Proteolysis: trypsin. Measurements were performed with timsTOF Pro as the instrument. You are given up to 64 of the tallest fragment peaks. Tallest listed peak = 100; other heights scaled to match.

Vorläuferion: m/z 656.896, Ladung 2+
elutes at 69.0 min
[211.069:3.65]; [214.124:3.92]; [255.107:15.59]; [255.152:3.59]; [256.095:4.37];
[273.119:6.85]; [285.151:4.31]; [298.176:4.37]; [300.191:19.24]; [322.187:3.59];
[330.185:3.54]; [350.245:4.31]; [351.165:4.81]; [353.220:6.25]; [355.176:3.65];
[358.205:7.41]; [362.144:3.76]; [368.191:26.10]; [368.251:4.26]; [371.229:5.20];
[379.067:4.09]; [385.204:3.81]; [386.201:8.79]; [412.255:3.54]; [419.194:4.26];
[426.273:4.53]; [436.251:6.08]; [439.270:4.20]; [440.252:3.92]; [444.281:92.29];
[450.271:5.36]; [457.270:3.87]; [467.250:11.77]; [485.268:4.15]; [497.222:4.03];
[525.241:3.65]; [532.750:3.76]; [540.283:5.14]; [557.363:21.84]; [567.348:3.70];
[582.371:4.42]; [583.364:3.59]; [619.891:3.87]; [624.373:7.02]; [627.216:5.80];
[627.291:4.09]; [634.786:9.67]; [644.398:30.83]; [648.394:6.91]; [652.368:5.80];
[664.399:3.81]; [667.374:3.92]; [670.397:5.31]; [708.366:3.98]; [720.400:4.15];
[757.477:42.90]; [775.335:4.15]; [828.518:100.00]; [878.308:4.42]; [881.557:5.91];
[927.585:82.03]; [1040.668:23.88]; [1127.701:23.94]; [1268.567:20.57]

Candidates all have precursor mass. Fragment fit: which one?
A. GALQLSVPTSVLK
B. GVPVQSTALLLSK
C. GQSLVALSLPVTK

C - GQSLVALSLPVTK.

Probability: 0.99
Fragment ions: 255.107 (b3-H2O+), 256.095 (b3-NH3+), 273.119 (b3+), 298.176 (internal SLP), 300.191 (internal SLV), 358.205 (a4+), 368.191 (b4-H2O+), 371.229 (internal SLVA), 386.201 (b4+), 426.273 (y4-H2O+), 444.281 (y4+), 485.268 (b5+), 557.363 (y5+), 644.398 (y6+), 652.368 (b7-NH3+), 757.477 (y7+), 828.518 (y8+), 927.585 (y9+), 1040.668 (y10+), 1127.701 (y11+)